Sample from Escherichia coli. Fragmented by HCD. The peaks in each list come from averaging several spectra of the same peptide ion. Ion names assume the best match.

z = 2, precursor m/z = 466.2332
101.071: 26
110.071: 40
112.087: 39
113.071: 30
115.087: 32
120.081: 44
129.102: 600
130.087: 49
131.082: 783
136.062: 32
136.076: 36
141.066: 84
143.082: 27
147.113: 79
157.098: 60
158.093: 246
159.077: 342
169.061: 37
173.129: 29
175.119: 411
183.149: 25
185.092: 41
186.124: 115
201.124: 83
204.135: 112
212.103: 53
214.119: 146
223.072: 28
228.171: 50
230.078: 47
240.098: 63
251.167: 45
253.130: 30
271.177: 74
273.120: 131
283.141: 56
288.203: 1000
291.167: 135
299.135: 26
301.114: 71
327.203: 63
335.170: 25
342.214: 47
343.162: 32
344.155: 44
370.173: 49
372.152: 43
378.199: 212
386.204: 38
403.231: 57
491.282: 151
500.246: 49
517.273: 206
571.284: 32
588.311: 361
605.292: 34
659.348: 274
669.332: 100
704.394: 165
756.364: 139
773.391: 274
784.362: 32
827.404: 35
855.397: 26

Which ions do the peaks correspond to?
112.09: Imm-R-NH3, 115.09: int. AA-CO, 131.08: a2, 141.07: b2-H2O, 143.08: int. AA, 158.09: y1-NH3, 159.08: b2, 175.12: y1, 230.08: int. ND, 271.18: y2-NH3, 273.12: b3, 288.20: y2, 301.11: int. AND, 343.16: int. NDI, 344.16: b4, 372.15: int. AAND, 386.20: y3-NH3, 403.23: y3, 500.25: y4-NH3, 517.27: y4, 571.28: y5-NH3, 588.31: y5, 659.35: y6, 756.36: y7-NH3, 773.39: y7, 827.40: y8-NH3

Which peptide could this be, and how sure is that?
SANAANDIR
P(correct): 0.99

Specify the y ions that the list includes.
y1, y2, y3, y4, y5, y6 and y7.

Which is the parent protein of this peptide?
Aerotaxis receptor (aer, P50466), residues 400 to 408.

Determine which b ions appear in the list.
b2, b3 and b4.